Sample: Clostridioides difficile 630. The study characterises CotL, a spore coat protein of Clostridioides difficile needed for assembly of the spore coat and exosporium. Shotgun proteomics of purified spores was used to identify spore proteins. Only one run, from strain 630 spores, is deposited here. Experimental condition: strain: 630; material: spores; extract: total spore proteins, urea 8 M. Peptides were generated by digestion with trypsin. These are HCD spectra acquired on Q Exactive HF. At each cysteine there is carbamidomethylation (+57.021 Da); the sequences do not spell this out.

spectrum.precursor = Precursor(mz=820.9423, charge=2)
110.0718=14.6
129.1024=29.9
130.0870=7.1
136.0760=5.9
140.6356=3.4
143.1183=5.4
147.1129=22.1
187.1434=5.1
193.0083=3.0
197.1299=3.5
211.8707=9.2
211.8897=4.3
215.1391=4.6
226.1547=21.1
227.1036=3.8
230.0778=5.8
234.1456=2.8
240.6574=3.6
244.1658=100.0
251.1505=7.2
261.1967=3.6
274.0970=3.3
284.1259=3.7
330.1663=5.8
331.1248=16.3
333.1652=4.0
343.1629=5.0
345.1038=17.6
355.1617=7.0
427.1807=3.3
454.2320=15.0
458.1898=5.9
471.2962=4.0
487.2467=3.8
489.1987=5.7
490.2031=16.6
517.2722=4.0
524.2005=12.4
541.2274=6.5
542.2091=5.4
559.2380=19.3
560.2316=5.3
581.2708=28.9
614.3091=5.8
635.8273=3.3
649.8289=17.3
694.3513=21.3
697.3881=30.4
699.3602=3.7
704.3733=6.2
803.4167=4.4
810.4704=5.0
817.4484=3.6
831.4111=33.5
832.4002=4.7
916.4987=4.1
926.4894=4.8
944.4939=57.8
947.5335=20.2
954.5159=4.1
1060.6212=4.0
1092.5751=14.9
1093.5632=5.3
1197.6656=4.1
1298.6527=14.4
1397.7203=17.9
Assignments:
ion	m/z
imm. H	110.0718
y1-H2O	129.1024
y1-NH3	130.0870
y1	147.1129
internal VP	197.1299
y2-H2O	226.1547
internal PE	227.1036
internal ND	230.0778
y2	244.1658
internal IH	251.1505
internal PEG	284.1259
b3	331.1248
internal NDI	343.1629
internal PEGA	355.1617
b4-NH3	427.1807
internal PEGAV	454.2320
y5	471.2962
b5	581.2708
b11^2+	614.3091
b12^2+	649.8289
b6	694.3513
y7	697.3881
b13^2+	699.3602
a7	803.4167
y8	810.4704
b7	831.4111
a8	916.4987
b8-H2O	926.4894
b8	944.4939
y9	947.5335
y10	1060.6212
y11	1197.6656
b12	1298.6527
b13	1397.7203
What it could be:
1. TNDIHIHIPEGAVPK - almost certain
Modifications: none; Calculated monoisotopic mass: 1639.8682 Da; Mass error: +1.1 ppm; Organism: Clostridioides difficile; Precursor neutral mass: 1639.870 Da; Residues whose order the peaks leave open: T1-D3, P9-E10